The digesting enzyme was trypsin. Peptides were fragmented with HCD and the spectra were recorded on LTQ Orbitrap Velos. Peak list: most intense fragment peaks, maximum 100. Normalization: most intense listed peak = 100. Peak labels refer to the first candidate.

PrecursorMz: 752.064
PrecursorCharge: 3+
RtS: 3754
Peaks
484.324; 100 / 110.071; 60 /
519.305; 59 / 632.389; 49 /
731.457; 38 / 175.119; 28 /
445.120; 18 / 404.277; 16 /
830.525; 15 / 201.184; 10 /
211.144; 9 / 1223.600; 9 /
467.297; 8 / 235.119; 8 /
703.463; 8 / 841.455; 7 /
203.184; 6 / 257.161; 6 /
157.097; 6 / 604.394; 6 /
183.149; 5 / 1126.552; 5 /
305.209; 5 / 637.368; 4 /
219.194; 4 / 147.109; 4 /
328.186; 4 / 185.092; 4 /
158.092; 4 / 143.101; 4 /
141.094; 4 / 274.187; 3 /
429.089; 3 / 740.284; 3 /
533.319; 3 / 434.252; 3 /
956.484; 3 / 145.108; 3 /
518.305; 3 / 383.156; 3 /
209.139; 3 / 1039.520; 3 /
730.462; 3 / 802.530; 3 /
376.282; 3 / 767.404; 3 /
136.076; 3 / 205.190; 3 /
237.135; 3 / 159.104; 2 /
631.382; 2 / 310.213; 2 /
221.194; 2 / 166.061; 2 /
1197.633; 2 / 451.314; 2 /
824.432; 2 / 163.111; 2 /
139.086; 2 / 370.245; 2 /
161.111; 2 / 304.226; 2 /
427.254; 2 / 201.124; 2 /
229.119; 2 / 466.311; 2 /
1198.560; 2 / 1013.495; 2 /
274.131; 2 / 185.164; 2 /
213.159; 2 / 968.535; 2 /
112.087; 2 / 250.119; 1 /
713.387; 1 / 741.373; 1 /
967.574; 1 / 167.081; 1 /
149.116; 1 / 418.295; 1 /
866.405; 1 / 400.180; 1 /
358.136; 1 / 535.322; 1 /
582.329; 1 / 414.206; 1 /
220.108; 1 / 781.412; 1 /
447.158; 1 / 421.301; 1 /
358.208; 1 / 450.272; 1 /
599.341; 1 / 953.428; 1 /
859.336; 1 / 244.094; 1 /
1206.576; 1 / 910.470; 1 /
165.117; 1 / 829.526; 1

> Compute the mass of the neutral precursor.
That works out to 2253.170 Da: (m/z − 1.00728) × 3.

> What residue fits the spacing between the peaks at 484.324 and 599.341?
That is a gap of 115.017, so it matches aspartate (D) (residue mass 115.027).

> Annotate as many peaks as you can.
y1 175.12, y2 274.19, y4 484.32, y5 599.34, y6 713.39, y7 841.46, y8 956.48, b1 404.28, b2 519.31, b3 632.39, b4 731.46, b5 830.53, b6 967.57, y1-NH3 158.09, y2-NH3 257.16, y3-NH3 370.25, y4-H2O 466.31, y4-NH3 467.30, y5-NH3 582.33, y7-NH3 824.43, y9-CH4SO 1039.52, y10-CH4SO 1126.55, y11-CH4SO 1223.60, a1 376.28, a3 604.39, a4 703.46, a5 802.53, PS-CO internal 157.10, PS-H2O internal 167.08, PL-CO internal 183.15, PS internal 185.09, LV-CO internal 185.16, DL-CO internal 201.12, VH-CO internal 209.14, PL internal 211.14, LV internal 213.16, DL internal 229.12, HP internal 235.12, VH internal 237.14, DQ internal 244.09, PLV internal 310.21, DLV internal 328.19, DQN internal 358.14, DLVV internal 427.25, PSM[Oxidation]D internal 447.16, H immonium 110.07, R-NH3 immonium 112.09, tag ion 305.21

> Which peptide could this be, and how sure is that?
[iTRAQ8plex]-VDLVVHPSM[Oxidation]DQNDPLVR - confident

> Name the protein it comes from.
General transcription factor 3C polypeptide 1 (Gtf3c1, Q63505, Rattus norvegicus), residues 687 to 703.

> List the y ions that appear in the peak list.
y1, y2, y4, y5, y6, y7 and y8.

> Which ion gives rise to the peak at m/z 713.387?
m/z: 713.387 | Ion: y6 | Description: the last 6 residues (NDPLVR), charge 1+

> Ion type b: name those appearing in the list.
b1, b2, b3, b4, b5 and b6.